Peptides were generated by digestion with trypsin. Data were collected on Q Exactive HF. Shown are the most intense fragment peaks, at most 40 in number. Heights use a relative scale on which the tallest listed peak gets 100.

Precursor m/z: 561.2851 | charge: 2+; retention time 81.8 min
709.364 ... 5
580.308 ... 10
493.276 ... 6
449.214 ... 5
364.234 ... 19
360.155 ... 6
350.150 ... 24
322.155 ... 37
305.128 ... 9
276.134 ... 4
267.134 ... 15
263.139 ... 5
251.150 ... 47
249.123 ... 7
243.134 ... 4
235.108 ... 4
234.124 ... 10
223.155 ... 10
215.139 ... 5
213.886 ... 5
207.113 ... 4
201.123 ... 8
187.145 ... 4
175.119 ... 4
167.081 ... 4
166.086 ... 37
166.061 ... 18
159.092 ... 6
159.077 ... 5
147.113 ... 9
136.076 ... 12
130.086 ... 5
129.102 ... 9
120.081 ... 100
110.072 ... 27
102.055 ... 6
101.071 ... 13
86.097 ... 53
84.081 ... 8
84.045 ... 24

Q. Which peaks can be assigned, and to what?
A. 166.086: y1; 267.134: y2; 251.150: b2; 364.234: b3; 493.276: b4; 580.308: b5; 249.123: y2-H2O; 709.364: b6-H2O; 223.155: a2; 207.113: int. SF-CO; 215.139: int. LE-CO; 235.108: int. SF; 243.134: int. LE; 276.134: int. FQ; 84.045: imm. E-H2O; 86.097: imm. L/I; 101.071: imm. Q; 102.055: imm. E; 110.072: imm. H; 120.081: imm. F

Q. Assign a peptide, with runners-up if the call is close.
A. IHLESFQTF (99%)

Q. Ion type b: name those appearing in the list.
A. b2, b3, b4 and b5.

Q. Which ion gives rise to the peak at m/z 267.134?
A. It is y2 at m/z 267.134: the last 2 residues (TF), charge 1+.